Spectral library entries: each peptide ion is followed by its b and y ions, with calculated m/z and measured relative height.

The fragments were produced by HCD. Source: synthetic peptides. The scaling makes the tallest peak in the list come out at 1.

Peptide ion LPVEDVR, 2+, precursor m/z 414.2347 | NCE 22
- 211.144,0.060 <b2+>
- 274.187,0.230 <y2+>
- 309.166,0.020 <y5++>
- 310.213,0.020 <b3+>
- 357.693,1.000 <y6++>
- 389.214,0.020 <y3+>
- 518.257,0.100 <y4+>
- 554.282,0.110 <b5+>
- 617.325,0.210 <y5+>
- 714.378,0.170 <y6+>

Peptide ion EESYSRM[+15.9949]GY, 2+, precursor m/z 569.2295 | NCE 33
- 182.081,0.140 <y1+>
- 239.103,0.090 <y2+>
- 259.092,0.190 <b2+>
- 346.124,0.030 <b3+>
- 386.138,0.050 <y3+>
- 396.671,0.080 <y6++>
- 440.187,0.030 <y7++>
- 542.239,0.190 <y4+>
- 629.271,1.000 <y5+>
- 752.321,0.030 <b6+>
- 792.334,0.290 <y6+>
- 879.367,0.590 <y7+>
- 956.378,0.020 <b8+>
- 1008.409,0.030 <y8+>

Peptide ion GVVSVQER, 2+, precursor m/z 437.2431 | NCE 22
- 157.097,0.230 <b2+>
- 175.119,0.020 <y1+>
- 256.166,0.160 <b3+>
- 266.148,0.010 <y4++>
- 304.162,0.030 <y2+>
- 343.198,0.050 <b4+>
- 359.198,0.490 <y6++>
- 408.732,0.010 <y7++>
- 432.220,0.180 <y3+>
- 442.266,0.010 <b5+>
- 531.289,0.230 <y4+>
- 618.321,1.000 <y5+>
- 699.367,0.020 <b7+>
- 717.389,0.650 <y6+>

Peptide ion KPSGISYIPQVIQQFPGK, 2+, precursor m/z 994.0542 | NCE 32
- 147.113,0.100 <y1+>
- 204.134,0.100 <y2+>
- 226.155,0.160 <b2+>
- 301.187,1.000 <y3+>
- 313.187,0.040 <b3+>
- 370.208,0.080 <b4+>
- 448.255,0.250 <y4+>
- 472.266,0.030 <b9++>
- 483.293,0.150 <b5+>
- 536.295,0.040 <b10++>
- 570.325,0.060 <b6+>
- 576.314,0.050 <y5+>
- 585.830,0.070 <b11++>
- 642.372,0.030 <b12++>
- 704.373,0.140 <y6+>
- 706.401,0.040 <b13++>
- 733.388,0.200 <b7+>
- 770.430,0.050 <b14++>
- 817.457,0.130 <y7+>
- 846.472,0.610 <b8+>
- 916.525,0.030 <y8+>
- 930.007,0.030 <y17++>
- 1071.583,0.060 <b10+>
- 1141.636,0.580 <y10+>
- 1170.652,0.170 <b11+>
- 1254.720,0.040 <y11+>
- 1283.736,0.120 <b12+>
- 1411.794,0.060 <b13+>
- 1504.816,0.090 <y13+>
- 1539.853,0.040 <b14+>
- 1686.921,0.100 <b15+>

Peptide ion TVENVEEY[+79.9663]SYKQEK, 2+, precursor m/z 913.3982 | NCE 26
- 147.113,0.050 <y1+>
- 201.123,0.300 <b2+>
- 276.155,0.100 <y2+>
- 330.166,0.090 <b3+>
- 404.214,0.200 <y3+>
- 444.209,0.210 <b4+>
- 543.277,0.280 <b5+>
- 672.320,0.060 <b6+>
- 748.819,0.520 <y11++>
- 782.404,0.180 <y6+>
- 813.340,1.000 <y12++>
- 1025.434,0.340 <y7+>
- 1154.477,0.360 <y8+>
- 1283.519,0.770 <y9+>
- 1382.588,0.230 <y10+>
- 1625.673,0.080 <y12+>

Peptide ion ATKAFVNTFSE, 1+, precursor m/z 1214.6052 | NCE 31
- 301.187,0.200 <b3+>
- 372.224,0.740 <b4+>
- 519.293,0.950 <b5+>
- 618.361,1.000 <b6+>
- 732.404,0.300 <b7+>
- 833.452,0.210 <b8+>
- 980.520,0.230 <b9+>
- 1042.520,0.230 <y9+>
- 1067.552,0.160 <b10+>

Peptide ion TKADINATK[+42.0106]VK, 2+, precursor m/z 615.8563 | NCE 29
- 147.113,0.090 <y1+>
- 230.150,0.390 <b2+>
- 246.181,0.060 <y2+>
- 301.187,0.120 <b3+>
- 416.214,0.130 <b4+>
- 416.287,0.070 <y3+>
- 493.269,0.020 <b9++>
- 517.334,0.080 <y4+>
- 529.298,0.090 <b5+>
- 565.332,0.260 <y10++>
- 588.372,0.100 <y5+>
- 643.341,0.020 <b6+>
- 702.414,0.310 <y6+>
- 714.378,0.020 <b7+>
- 815.499,0.180 <y7+>
- 930.525,0.330 <y8+>
- 985.531,0.060 <b9+>
- 1001.563,1.000 <y9+>
- 1084.600,0.040 <b10+>

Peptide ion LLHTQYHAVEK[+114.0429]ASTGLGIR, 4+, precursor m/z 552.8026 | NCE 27
- 175.119,0.120 <y1+>
- 227.175,0.200 <b2+>
- 288.203,0.070 <y2+>
- 308.692,0.050 <y6++>
- 345.224,0.430 <y3+>
- 355.194,0.070 <b9+++>
- 364.234,0.200 <b3+>
- 447.235,0.240 <b7++>
- 458.309,0.240 <y4+>
- 478.921,0.110 <b11+++>
- 482.754,0.180 <b8++>
- 502.600,0.230 <b12+++>
- 515.330,1.000 <y5+>
- 531.611,0.090 <b13+++>
- 532.288,0.150 <b9++>
- 539.290,0.080 <y14+++>
- 565.293,0.110 <b14+++>
- 596.809,0.140 <b10++>
- 616.378,0.700 <y6+>
- 658.370,0.120 <y12++>
- 661.345,0.730 <y17+++>
- 699.040,0.170 <y18+++>
- 703.410,0.750 <y7+>
- 717.878,0.170 <b11++>
- 753.397,0.170 <b12++>
- 756.404,0.160 <b6+>
- 774.447,0.320 <y8+>

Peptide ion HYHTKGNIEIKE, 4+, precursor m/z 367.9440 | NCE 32
- 148.060,0.140 <y1+>
- 219.598,0.140 <b3++>
- 270.122,0.030 <b4++>
- 276.155,1.000 <y2+>
- 280.137,0.010 <b7+++>
- 301.130,0.600 <b2+>
- 334.169,0.110 <b5++>
- 362.680,0.320 <b6++>
- 389.239,0.340 <y3+>
- 419.701,0.770 <b7++>
- 438.188,0.140 <b3+>
- 476.243,0.130 <b8++>
- 518.282,0.210 <y4+>
- 539.236,0.110 <b4+>
- 540.765,0.030 <b9++>
- 631.366,0.010 <y5+>
- 667.331,0.040 <b5+>
- 724.353,0.120 <b6+>
- 838.395,0.050 <b7+>

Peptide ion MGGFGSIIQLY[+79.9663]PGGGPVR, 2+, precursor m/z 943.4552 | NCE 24
- 175.119,0.070 <y1+>
- 428.262,0.050 <y4+>
- 639.357,1.000 <y7+>
- 650.297,0.150 <b7+>
- 763.381,0.260 <b8+>
- 849.424,0.060 <y16++>
- 882.387,0.550 <y8+>
- 891.439,0.160 <b9+>
- 995.471,0.480 <y9+>
- 1004.523,0.240 <b10+>
- 1123.530,0.230 <y10+>
- 1236.614,0.700 <y11+>
- 1247.553,0.440 <b11+>
- 1349.698,0.140 <y12+>
- 1493.751,0.070 <y14+>

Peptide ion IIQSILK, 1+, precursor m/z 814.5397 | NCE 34
- 147.113,0.112 <y1+>
- 227.175,0.238 <b2+>
- 260.197,0.250 <y2+>
- 355.234,0.525 <b3+>
- 373.281,0.250 <y3+>
- 442.266,1.000 <b4+>
- 460.313,0.462 <y4+>
- 555.350,0.300 <b5+>
- 588.372,0.363 <y5+>
- 668.434,0.100 <b6+>
- 701.456,0.137 <y6+>

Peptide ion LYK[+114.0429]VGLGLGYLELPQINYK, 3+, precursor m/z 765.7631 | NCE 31
- 147.113,0.050 <y1+>
- 277.155,0.060 <b2+>
- 310.176,0.050 <y2+>
- 381.711,0.220 <y6++>
- 424.219,0.110 <y3+>
- 438.253,0.060 <y7++>
- 519.293,0.080 <b3+>
- 537.303,0.080 <y4+>
- 559.316,0.030 <y9++>
- 618.361,0.060 <b4+>
- 646.374,0.030 <b11++>
- 665.362,0.040 <y5+>
- 675.382,0.040 <b5+>
- 762.414,1.000 <y6+>
- 788.466,0.050 <b6+>
- 845.488,0.070 <b7+>
- 875.499,0.300 <y7+>
- 958.572,0.100 <b8+>
- 1004.541,0.340 <y8+>
- 1015.594,0.170 <b9+>
- 1117.625,0.120 <y9+>
- 1178.657,0.120 <b10+>
- 1280.688,0.030 <y10+>
- 1337.710,0.040 <y11+>
- 1420.783,0.060 <b12+>

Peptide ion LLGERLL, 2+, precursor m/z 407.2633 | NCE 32
- 132.102,0.010 <y1+>
- 227.175,0.040 <b2+>
- 401.287,0.050 <y3+>
- 530.330,0.030 <y4+>
- 569.341,0.020 <b5+>
- 587.351,1.000 <y5+>
- 700.435,0.350 <y6+>

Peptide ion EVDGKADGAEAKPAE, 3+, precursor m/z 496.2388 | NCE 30
- 148.060,0.340 <y1+>
- 219.098,0.090 <y2+>
- 229.118,0.060 <b2+>
- 316.150,1.000 <y3+>
- 358.185,0.030 <y7++>
- 444.245,0.220 <y4+>
- 515.282,0.600 <y5+>
- 543.775,0.110 <y11++>
- 572.286,0.300 <y12++>
- 629.799,0.800 <y13++>
- 644.325,0.500 <y6+>
- 679.333,0.080 <y14++>
- 772.384,0.110 <y8+>
- 887.411,0.100 <y9+>
- 958.448,0.120 <y10+>